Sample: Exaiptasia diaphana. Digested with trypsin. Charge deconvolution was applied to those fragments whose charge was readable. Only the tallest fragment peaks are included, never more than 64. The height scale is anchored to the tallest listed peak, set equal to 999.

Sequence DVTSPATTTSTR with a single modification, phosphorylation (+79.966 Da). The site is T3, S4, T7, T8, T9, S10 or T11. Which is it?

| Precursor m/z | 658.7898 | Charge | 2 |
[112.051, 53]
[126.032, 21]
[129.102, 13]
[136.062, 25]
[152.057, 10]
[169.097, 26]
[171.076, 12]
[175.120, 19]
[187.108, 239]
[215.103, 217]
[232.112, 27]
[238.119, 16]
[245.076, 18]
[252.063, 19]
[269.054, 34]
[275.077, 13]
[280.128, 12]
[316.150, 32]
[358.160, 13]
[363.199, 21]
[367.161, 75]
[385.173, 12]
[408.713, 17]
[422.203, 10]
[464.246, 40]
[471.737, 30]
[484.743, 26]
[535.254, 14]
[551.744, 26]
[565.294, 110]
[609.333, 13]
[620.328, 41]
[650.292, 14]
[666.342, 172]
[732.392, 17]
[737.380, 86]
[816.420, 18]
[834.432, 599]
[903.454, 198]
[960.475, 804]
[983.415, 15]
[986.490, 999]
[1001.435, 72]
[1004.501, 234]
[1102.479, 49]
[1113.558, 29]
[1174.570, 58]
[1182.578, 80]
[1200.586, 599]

The location is S4: DVTS(+79.97)PATTTSTR. Supporting ion data: b_3 at 316.150 and y_9 at 1001.435. Fit: S4, not T3. The ion evidence from y_6 at 666.342, y_7 at 737.380 and y_8 at 834.432 matches a modified S4 and not a modification on T7. The site that agrees with y_5 at 565.294, y_6 at 666.342 and y_8 at 834.432 is S4 and not T8.

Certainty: confident, 99%
Annotated peaks: 834.432 = y_8 | 187.108 = a_2 | 1004.501 = y_10-H3PO4 | 215.103 = b_2 | 903.454 = y_9-H3PO4 | 666.342 = y_6 | 565.294 = y_5 | 737.380 = y_7 | 1001.435 = y_9 | 1102.479 = y_10 | 464.246 = y_4 | 269.054 = internal-TS(+79.97) | 316.150 = b_3 | 169.097 = internal-PA | 551.744 = y_10²⁺ | 363.199 = y_3 | 175.120 = y_1 | 816.420 = y_8-H2O | 408.713 = y_8-H2O²⁺ | 983.415 = y_9-H2O | 385.173 = b_4-H3PO4